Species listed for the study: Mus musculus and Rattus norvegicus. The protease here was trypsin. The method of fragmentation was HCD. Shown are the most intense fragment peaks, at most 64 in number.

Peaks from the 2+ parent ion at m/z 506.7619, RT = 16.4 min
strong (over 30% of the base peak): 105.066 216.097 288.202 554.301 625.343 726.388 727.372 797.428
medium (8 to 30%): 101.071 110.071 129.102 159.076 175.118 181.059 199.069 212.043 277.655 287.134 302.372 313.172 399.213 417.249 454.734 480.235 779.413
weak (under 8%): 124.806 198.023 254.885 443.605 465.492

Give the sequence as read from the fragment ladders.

Converting the precursor at m/z 506.7619 (2+) to neutral mass gives 1011.509 Da.

Reading the y ions from the C-terminus, with water plus a proton (19.018) as the start:
y1 175.118: +156.100 = R
y2 288.202: +113.084 = L/I
y3 417.249: +129.047 = E
y4 554.301: +137.052 = H
y5 625.343: +71.042 = A
y6 726.388: +101.045 = T
y7 797.428: +71.040 = A
Difference between MH+ and the last y ion: 215.09 = perhaps N + T, or Q + S (order unknown)

From the N-terminus, the b series, with one proton (1.007) as its origin:
b2 216.097: +215.090 = perhaps N + T, or Q + S (order unknown)
b3 287.134: +71.037 = A

Reading, N- to C-terminus: (215.090 Da)ATAHELR (unresolved stretches are given as masses). Leu and Ile weigh the same, so both are written L.

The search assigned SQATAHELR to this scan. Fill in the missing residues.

- SQ: calculated 215.091, observed 215.090
The peptide's calculated mass is 1011.510 Da.

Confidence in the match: almost certain
Fragment assignments:
175.12 y1
288.20 y2
417.25 y3
554.30 y4
277.66 y4++
625.34 y5
313.17 y5++
726.39 y6
797.43 y7
399.21 y7++
216.10 b2
287.13 b3
779.41 y7-H2O
454.73 y8-NH3++
199.07 b2-NH3
101.07 Q immonium
110.07 H immonium